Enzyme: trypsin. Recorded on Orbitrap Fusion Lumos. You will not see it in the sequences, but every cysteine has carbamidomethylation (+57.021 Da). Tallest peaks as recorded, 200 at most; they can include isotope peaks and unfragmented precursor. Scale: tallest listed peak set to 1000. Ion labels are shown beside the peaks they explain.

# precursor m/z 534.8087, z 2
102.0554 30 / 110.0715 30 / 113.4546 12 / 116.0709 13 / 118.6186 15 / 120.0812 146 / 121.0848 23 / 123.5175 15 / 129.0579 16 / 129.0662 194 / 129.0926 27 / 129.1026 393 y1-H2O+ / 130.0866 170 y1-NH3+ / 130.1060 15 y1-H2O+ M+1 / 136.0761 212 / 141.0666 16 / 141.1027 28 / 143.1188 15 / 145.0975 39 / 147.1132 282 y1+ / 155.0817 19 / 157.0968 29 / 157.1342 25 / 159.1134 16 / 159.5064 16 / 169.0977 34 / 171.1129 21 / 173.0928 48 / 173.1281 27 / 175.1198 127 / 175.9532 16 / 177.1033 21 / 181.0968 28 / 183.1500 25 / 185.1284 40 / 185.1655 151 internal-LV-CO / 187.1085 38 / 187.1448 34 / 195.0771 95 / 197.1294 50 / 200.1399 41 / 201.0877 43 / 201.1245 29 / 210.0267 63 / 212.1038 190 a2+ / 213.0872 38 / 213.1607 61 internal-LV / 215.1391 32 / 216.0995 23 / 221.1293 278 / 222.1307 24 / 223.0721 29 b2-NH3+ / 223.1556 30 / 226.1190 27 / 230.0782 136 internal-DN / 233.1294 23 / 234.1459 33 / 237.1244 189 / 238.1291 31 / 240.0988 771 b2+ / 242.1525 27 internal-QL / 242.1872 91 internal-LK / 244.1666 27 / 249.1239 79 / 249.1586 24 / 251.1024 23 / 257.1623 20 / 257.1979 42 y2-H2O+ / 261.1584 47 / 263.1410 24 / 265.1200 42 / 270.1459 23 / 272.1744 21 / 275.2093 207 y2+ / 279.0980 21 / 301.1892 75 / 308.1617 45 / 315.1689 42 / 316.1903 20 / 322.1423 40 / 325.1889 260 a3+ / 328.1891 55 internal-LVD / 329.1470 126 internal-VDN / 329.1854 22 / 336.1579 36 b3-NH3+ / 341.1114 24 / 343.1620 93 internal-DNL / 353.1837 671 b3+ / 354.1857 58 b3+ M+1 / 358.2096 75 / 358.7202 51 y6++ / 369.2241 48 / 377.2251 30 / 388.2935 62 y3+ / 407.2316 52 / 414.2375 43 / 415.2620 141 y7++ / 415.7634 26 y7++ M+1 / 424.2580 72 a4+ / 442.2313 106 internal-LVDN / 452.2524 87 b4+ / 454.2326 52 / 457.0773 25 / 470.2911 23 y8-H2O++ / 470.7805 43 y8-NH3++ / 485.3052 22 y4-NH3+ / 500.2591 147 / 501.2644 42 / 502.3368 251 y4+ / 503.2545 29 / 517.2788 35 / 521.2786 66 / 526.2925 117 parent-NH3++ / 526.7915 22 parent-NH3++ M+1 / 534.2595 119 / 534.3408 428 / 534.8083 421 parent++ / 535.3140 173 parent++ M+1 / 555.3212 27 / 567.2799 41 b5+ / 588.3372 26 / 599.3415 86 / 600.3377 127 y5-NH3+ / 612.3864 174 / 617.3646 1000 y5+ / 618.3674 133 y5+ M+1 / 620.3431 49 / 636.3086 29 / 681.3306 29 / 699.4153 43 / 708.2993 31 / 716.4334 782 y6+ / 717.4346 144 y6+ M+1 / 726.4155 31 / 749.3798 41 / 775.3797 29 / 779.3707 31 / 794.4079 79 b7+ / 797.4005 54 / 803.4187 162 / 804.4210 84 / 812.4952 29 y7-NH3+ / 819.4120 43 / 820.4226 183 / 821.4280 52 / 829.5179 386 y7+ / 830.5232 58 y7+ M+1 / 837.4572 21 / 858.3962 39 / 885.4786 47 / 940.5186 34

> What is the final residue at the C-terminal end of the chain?
Lysine, K.

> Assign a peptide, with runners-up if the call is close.
[Gln->pyro-Glu]-QQLVDNLKK
Reliability: confident, 99%
Other candidates: none in contention

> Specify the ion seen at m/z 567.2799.
m/z 567.2799 represents b5+, namely the first 5 residues (QQLVD), charge 1+.

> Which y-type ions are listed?
y1, y2, y3, y4, y5, y6 and y7.

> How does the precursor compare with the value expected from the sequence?
Taking 534.8060 as the calculated m/z, the error equals +5.0 ppm.